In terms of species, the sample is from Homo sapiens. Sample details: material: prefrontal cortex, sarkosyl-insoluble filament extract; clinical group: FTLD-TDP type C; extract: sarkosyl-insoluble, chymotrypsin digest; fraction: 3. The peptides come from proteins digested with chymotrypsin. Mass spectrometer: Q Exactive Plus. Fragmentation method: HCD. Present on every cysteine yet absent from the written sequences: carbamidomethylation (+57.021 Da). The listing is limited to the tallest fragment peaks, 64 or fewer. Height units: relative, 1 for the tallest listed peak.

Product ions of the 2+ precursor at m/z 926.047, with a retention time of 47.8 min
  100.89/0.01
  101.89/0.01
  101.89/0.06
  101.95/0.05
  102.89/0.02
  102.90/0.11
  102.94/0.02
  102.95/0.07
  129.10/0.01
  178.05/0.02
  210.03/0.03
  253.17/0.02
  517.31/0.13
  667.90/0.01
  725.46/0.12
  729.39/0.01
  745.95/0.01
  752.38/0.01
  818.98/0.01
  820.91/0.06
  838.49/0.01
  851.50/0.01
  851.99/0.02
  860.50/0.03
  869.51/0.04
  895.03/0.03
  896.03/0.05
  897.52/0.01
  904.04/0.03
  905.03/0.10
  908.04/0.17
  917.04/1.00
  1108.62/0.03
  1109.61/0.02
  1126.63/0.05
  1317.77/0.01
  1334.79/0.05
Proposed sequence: IRKIVDQIRPDRQTL, probability 0.90
Calculated monoisotopic mass: 1850.0850 Da
Cleavage: one end was not made by the enzyme
Annotated peaks: b2-NH3 (253.17), y4 (517.31), b11^2+ (667.90), b6 (725.46), y6 (729.39), b12^2+ (745.95), b14-H2O^2+ (851.50), b14-NH3^2+ (851.99), b14^2+ (860.50), y14^2+ (869.51), p-H2O^2+ (917.04), y9-H2O (1108.62), y9-NH3 (1109.61), y9 (1126.63), b11-NH3 (1317.77), b11 (1334.79)